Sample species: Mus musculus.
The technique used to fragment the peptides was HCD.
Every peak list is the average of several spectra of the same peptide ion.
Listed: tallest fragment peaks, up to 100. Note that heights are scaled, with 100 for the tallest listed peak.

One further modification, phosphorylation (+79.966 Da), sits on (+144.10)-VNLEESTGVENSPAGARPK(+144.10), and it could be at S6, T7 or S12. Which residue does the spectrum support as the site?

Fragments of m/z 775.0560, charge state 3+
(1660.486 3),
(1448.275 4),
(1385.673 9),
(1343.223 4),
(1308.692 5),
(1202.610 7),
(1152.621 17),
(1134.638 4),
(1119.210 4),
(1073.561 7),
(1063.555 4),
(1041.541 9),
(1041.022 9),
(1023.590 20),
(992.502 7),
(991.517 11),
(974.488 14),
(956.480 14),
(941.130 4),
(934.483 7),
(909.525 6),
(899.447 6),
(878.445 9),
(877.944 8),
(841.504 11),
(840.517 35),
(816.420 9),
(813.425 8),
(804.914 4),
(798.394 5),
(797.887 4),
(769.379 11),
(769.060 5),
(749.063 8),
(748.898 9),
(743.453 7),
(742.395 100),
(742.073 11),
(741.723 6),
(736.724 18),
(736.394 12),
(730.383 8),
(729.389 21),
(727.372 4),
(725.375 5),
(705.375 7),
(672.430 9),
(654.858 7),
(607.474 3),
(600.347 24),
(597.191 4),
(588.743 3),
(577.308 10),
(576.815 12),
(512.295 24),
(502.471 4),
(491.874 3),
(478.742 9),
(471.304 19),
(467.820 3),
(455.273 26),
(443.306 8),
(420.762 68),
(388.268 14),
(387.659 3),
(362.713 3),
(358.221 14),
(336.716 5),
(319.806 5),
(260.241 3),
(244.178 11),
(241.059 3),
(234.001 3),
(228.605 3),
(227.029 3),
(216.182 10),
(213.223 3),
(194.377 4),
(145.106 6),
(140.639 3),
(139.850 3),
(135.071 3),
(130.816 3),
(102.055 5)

The modification is located at S12, i.e. (+144.10)-VNLEESTGVENS(+79.97)PAGARPK(+144.10). The ions b9 at 1073.561 and b10 at 1202.610 fit S12 and not T7. S12 fits b6 at 816.420, b9 at 1073.561 and b10 at 1202.610; the alternative, S6, fails to.

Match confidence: 99%
Marked peaks: 742.395 is precursor-H3PO4^3, 420.762 is y7^2, 840.517 is y7, 455.273 is y8-H3PO4^2, 600.347 is b4, 512.295 is y9-H3PO4^2, 729.389 is b5, 1023.590 is y9-H3PO4, 471.304 is b3, 1152.621 is y10-H3PO4, 956.480 is b8-H2O, 388.268 is y2, 974.488 is b8, 358.221 is b2, 576.815 is y10-H3PO4^2, 244.178 is b1, 991.517 is y18-H3PO4^2, 769.379 is precursor-NH3^3, 577.308 is y10-H3PO4^2+i, 216.182 is a1, 1385.673 is b12-H3PO4, 816.420 is b6, 878.445 is y16-H3PO4^2+i, 748.898 is y14-H3PO4^2, 672.430 is y5, 813.425 is y15-H3PO4^2, 443.306 is a3, 877.944 is y16-H3PO4^2, 730.383 is b5+i, 1073.561 is b9, 654.858 is y12-H3PO4^2, 1202.610 is b10, 934.483 is y17-H3PO4^2, 145.106 is whole tag, 769.060 is precursor-H2O^3, 336.716 is y5^2, 798.394 is y14^2+i, 102.055 is imm. E, 797.887 is y14^2